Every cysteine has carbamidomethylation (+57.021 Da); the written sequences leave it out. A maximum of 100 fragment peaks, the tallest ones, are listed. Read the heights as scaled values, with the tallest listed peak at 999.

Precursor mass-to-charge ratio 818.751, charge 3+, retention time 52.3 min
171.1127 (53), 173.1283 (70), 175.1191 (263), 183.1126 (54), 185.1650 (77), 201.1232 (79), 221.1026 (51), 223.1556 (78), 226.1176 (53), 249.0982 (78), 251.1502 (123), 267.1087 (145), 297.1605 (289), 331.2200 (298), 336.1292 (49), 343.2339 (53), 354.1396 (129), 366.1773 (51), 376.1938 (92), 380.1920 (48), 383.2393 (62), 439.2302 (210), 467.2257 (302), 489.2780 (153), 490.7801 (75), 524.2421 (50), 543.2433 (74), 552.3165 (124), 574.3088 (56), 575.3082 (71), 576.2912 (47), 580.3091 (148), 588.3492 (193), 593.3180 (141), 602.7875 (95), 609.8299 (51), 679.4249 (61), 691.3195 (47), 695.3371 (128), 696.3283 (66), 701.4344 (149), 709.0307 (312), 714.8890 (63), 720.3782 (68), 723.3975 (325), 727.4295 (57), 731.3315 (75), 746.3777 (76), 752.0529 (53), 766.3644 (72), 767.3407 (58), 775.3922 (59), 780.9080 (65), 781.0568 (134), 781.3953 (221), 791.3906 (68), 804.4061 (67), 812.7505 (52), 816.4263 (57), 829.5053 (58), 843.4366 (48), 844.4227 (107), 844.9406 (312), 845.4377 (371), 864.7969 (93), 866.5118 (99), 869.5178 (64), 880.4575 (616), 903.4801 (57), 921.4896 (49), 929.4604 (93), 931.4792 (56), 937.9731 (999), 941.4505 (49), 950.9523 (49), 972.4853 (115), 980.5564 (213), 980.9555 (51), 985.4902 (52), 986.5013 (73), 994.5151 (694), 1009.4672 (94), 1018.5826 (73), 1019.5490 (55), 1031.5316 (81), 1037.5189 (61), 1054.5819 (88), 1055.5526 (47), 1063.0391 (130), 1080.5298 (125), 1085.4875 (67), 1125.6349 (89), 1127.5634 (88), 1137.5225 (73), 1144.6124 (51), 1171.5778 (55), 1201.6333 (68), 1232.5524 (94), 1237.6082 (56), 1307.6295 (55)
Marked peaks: 937.9731 -> y17++, 994.5151 -> y18++, 880.4575 -> y16++, 845.4377 -> y15++ isotope, 723.3975 -> y12++, 844.9406 -> y15++, 709.0307 -> y19+++, 467.2257 -> b4, 331.2200 -> y2, 297.1605 -> y4++, 175.1191 -> y1, 781.3953 -> y21+++ isotope, 439.2302 -> a4, 580.3091 -> b5, 267.1087 -> internal EH, 593.3180 -> y4, 781.0568 -> y21+++, 1063.0391 -> y19++, 354.1396 -> internal SEH, 695.3371 -> b6, 552.3165 -> a5, 251.1502 -> internal HL, 1009.4672 -> b10, 929.4604 -> y17-NH3++, 1127.5634 -> y20++, 1031.5316 -> y8-NH3, 201.1232 -> b2, 249.0982 -> internal EH-H2O, 223.1556 -> internal HL-CO, 1137.5225 -> b11, 766.3644 -> b7, 575.3082 -> y4-H2O, 173.1283 -> a2, 1201.6333 -> y10-NH3, 804.4061 -> y6-NH3, 780.9080 -> y13++, 714.8890 -> y12-NH3++, 903.4801 -> y7-NH3, 816.4263 -> y14++, 574.3088 -> y9++, 931.4792 -> b18++, 1307.6295 -> b13, 183.1126 -> b2-H2O, 171.1127 -> internal VA, 812.7505 -> precursor-H2O+++, 609.8299 -> y10++, 366.1773 -> internal HLD, 336.1292 -> internal SEH-H2O, 380.1920 -> internal EHL, 691.3195 -> y5-NH3, 576.2912 -> y4-NH3
ID: ISEHLDAGADQVAVQVLDFDRR
Probability: 99%
Modifications: none | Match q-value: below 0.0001 | Precursor neutral mass: 2453.231 Da | Stretches of unproven order: V14-D18, F19-D20
Further peaks fit a co-eluting peptide: AGEAEQVERDFVASTGVDLVHVK, charge 3, m/z 819.42; its peaks: 383.2393 -> y3, 866.5118 -> y8, 1085.4875 -> b10, 1232.5524 -> b11

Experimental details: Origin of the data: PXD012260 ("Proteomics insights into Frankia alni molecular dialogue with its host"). This sample is of Frankia alni ACN14a origin. Sample conditions: strain: ACN14a. The digesting enzyme was trypsin. The experiment used Q Exactive as its mass spectrometer.